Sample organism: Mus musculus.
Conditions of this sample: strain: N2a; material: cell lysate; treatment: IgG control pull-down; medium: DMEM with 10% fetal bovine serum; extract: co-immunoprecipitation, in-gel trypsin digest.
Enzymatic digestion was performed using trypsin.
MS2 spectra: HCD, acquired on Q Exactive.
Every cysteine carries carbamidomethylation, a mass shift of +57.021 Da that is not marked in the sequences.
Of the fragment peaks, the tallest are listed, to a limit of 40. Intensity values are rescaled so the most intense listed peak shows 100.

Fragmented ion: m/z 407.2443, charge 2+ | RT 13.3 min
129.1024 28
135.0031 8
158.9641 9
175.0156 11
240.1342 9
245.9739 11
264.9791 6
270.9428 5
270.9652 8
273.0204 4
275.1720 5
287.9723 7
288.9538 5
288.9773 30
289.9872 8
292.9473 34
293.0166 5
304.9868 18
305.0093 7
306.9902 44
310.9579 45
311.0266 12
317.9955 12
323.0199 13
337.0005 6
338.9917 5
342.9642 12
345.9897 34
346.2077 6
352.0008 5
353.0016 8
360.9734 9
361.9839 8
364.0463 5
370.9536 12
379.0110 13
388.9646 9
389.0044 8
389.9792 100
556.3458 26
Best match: KEPLAAGK
ID confidence: 90%
PTMs: none | Error: -1.9 ppm | Share of listed intensity explained: 12% | Bond coverage: 3 of 7 | Protein match: Microtubule-associated protein 1B (Map1b, P14873) | Observed mass: 812.474 Da | Residues whose order the peaks leave open: K1-E2, P3-L4, A6-K8
Matched peaks: 275.1720 -> y3; 346.2077 -> y4; 556.3458 -> y6; 129.1024 -> y1-H2O; 240.1342 -> b2-H2O